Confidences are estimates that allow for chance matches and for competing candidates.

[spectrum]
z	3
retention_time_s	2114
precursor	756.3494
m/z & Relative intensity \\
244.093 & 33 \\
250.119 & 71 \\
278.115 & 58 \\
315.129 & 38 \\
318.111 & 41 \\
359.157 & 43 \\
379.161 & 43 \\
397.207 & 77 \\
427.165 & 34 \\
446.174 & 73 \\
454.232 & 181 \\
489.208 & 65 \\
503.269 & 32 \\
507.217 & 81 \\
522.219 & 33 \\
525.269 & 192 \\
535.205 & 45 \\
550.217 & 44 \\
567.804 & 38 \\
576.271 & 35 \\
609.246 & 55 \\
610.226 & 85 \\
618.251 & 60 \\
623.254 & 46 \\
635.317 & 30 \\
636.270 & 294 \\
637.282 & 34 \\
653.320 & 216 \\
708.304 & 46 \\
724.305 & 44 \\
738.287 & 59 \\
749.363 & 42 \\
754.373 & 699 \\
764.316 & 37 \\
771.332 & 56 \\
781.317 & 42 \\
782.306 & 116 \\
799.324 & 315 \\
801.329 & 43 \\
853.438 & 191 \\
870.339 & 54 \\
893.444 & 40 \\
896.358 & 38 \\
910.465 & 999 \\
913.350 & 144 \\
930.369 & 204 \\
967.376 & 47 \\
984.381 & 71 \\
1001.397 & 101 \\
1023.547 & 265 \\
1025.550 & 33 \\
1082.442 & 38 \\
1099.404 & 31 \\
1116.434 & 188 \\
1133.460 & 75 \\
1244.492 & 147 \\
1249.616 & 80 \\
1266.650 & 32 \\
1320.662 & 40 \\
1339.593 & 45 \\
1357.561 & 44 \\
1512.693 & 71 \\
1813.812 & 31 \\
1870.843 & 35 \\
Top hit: NYTQEYMADQLGVTQAGYSK
Confidence: very high, 99%
Competing matches: nothing close
PTMs: none
Backbone bonds with an ion: 16 of 19
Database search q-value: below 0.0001
Measured neutral mass: 2266.026 Da
Order not fixed by the main ion series: N1-Y2, Y18-K20
Ion assignments: 244.09 -> internal DQ; 250.12 -> a2; 278.12 -> b2; 315.13 -> internal ADQ; 318.11 -> internal MAD; 359.16 -> internal TQE; 379.16 -> b3; 397.21 -> y3; 446.17 -> internal MADQ; 454.23 -> y4; 489.21 -> b4-H2O; 503.27 -> y10-H2O^2; 507.22 -> b4; 522.22 -> internal YTQE; 525.27 -> y5; 567.80 -> y11-NH3^2; 618.25 -> b5-H2O; 635.32 -> y6-H2O; 636.27 -> b5; 653.32 -> y6; 754.37 -> y7; 771.33 -> a6; 781.32 -> b6-H2O; 782.31 -> b6-NH3; 799.32 -> b6; 853.44 -> y8; 893.44 -> y9-NH3; 910.47 -> y9; 913.35 -> b7-NH3; 930.37 -> b7; 984.38 -> b8-NH3; 1001.40 -> b8; 1023.55 -> y10; 1099.40 -> b9-NH3; 1116.43 -> b9; 1244.49 -> b10; 1249.62 -> y12-NH3; 1266.65 -> y12; 1320.66 -> y13-NH3; 1357.56 -> b11; 1813.81 -> b16; 1870.84 -> b17

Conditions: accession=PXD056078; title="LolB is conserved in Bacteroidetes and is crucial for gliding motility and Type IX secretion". The sample analysed here came from Flavobacterium johnsoniae. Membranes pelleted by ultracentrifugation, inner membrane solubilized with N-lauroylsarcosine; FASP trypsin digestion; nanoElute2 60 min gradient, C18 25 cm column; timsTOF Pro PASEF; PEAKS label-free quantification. Cleavage enzyme: trypsin. Mass spectrometer: timsTOF Pro.